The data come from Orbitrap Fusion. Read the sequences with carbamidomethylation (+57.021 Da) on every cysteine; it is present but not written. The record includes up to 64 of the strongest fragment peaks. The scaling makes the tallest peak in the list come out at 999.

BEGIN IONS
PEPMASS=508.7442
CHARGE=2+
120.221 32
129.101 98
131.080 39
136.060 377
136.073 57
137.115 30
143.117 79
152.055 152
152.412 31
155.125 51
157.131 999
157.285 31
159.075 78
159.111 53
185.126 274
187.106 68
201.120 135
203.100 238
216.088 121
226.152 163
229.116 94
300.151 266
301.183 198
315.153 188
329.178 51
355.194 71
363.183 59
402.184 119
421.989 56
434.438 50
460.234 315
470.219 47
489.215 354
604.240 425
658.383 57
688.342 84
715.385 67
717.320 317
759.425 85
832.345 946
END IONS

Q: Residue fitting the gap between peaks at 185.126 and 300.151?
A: With a residue mass of 115.027, aspartate (D) matches the gap of 115.025.

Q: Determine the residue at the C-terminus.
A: Lysine, i.e. K.

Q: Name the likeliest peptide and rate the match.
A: ALDLDSSCK[Label:13C(6)15N(2)], 99%

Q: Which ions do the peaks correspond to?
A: 137.12 = y1-H2O, 155.13 = y1, 157.13 = a2, 185.13 = b2, 201.12 = int LD-CO, 229.12 = int LD, 300.15 = b3, 315.15 = y2, 402.18 = y3, 489.22 = y4, 604.24 = y5, 717.32 = y6, 832.35 = y7

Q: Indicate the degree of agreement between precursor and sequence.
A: The theoretical m/z is 508.7441, which gives an error of +0.3 ppm.

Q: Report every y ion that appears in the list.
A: y1, y2, y3, y4, y5, y6 and y7.